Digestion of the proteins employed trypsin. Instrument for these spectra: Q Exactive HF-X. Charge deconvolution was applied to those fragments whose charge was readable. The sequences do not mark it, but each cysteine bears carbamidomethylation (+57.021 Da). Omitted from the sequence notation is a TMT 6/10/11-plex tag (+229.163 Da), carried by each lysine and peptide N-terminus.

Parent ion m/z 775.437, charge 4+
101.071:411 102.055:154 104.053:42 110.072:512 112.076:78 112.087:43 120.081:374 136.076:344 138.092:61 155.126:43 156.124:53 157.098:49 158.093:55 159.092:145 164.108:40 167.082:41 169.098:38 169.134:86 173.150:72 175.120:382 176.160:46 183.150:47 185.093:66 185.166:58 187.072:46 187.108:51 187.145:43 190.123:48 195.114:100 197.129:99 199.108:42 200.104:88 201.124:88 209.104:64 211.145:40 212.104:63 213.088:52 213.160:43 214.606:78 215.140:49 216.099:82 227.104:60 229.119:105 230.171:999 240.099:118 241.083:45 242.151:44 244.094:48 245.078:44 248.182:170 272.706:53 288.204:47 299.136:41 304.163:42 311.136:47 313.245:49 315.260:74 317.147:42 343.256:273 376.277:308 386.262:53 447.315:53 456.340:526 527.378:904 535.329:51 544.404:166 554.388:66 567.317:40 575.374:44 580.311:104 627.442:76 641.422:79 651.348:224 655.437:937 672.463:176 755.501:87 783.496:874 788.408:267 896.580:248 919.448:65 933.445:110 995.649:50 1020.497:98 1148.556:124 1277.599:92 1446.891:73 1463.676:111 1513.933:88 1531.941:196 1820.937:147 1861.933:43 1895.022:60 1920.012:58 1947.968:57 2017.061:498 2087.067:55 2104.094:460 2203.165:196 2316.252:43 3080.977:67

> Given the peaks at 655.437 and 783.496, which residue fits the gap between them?
That is a gap of 128.059, so it matches glutamine (Q) (residue mass 128.059).

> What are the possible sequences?
LLAQQLVSPVKWEQTMHAIYER (99%)

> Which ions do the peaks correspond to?
* 101.071 = imm(Q)
* 102.055 = imm(E)
* 104.053 = imm(M)
* 110.072 = imm(H)
* 112.087 = imm(R-NH3)
* 136.076 = imm(Y)
* 157.098 = int. SP-CO
* 158.093 = y1-NH3
* 159.092 = imm(W)
* 167.082 = int. SP-H2O
* 169.098 = int. VS-H2O
* 169.134 = int. PV-CO
* 175.120 = y1
* 185.093 = int. SP
* 185.166 = int. LV-CO
* 187.108 = int. VS
* 197.129 = int. PV
* 200.104 = int. AQ
* 209.104 = int. HA
* 213.160 = int. LV
* 230.171 = intact tag
* 242.151 = int. QL
* 304.163 = y2
* 315.260 = a1
* 343.256 = b1
* 456.340 = b2
* 527.378 = b3
* 554.388 = int. PVK
* 580.311 = y4
* 627.442 = a4
* 641.422 = int. SPVK
* 651.348 = y5
* 655.437 = b4
* 755.501 = a5
* 783.496 = b5
* 788.408 = y6
* 896.580 = b6
* 919.448 = y7
* 995.649 = b7
* 1020.497 = y8
* 1148.556 = y9
* 1277.599 = y10
* 1463.676 = y11
* 1820.937 = y12
* 1920.012 = y13
* 2017.061 = y14
* 2087.067 = y15-NH3
* 2104.094 = y15
* 2203.165 = y16
* 2316.252 = y17

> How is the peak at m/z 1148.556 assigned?
The m/z 1148.556 peak is y9, meaning the last 9 residues (QTMHAIYER), charge 1+.

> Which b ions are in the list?
b1, b2, b3, b4, b5, b6 and b7.

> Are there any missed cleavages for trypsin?
n = 1; after K11.